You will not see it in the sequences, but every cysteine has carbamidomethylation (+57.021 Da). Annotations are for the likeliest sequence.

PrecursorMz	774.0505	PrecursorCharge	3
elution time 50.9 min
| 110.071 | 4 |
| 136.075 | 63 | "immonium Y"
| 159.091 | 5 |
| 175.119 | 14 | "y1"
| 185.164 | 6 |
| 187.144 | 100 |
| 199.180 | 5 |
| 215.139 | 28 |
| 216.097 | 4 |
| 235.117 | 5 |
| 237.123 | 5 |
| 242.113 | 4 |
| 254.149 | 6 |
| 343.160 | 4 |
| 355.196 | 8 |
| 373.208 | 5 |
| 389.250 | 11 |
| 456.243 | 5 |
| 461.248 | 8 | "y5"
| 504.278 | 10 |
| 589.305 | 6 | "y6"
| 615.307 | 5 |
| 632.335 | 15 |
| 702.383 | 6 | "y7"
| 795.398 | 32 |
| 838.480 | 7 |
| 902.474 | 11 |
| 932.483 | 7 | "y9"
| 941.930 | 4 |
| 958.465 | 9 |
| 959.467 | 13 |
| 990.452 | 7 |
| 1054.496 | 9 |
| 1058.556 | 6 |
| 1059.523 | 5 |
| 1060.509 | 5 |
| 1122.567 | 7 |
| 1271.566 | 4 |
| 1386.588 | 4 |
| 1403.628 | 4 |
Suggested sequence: RPPDSTELN(deam)TYLTELQGGATR
Confidence: 70%
Alternative assignments: none

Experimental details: Proteins were cut into peptides with trypsin. These are HCD spectra acquired on Q Exactive.